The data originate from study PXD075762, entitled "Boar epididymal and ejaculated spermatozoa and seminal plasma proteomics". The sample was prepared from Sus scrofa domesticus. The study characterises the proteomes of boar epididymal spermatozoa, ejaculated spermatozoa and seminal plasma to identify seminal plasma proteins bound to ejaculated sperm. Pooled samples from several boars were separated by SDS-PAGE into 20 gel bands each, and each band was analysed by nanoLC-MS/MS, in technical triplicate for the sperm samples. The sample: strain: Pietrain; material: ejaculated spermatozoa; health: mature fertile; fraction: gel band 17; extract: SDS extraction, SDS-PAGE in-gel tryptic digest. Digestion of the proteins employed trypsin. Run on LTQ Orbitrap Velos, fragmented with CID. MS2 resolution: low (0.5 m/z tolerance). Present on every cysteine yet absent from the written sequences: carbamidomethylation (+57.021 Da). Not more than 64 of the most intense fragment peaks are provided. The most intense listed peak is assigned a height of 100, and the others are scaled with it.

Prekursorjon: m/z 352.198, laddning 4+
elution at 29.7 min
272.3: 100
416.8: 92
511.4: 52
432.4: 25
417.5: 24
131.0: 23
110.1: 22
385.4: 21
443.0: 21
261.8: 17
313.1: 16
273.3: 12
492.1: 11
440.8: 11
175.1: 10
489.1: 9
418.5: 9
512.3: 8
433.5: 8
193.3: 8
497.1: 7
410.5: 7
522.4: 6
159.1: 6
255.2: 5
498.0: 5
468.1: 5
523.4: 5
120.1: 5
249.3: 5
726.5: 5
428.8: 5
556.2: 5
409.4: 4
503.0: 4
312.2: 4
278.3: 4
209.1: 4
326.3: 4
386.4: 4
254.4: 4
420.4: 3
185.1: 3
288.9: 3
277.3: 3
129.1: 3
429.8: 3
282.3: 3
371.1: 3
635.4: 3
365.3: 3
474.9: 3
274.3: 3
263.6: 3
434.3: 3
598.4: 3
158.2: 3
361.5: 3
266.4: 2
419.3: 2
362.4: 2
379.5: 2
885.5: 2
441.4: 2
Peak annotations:
y1 +R: 175.1
y2 +P: 272.3
y3 +L: 385.4
y4 +H: 522.4
y4^2: 261.8
y5 +I: 635.4
y8^2 +FEA: 492.1
y10^3 +HK: 416.8
b2 +SA: 159.1
b8^2: 443.0
b9^2 +H: 511.4
y1-NH3: 158.2
y2-NH3: 255.2
a2: 131.0
imm. H: 110.1
imm. F: 120.1
Leading candidate: SAHKFEAIHLPR - 0.99
Share of listed intensity explained: 60%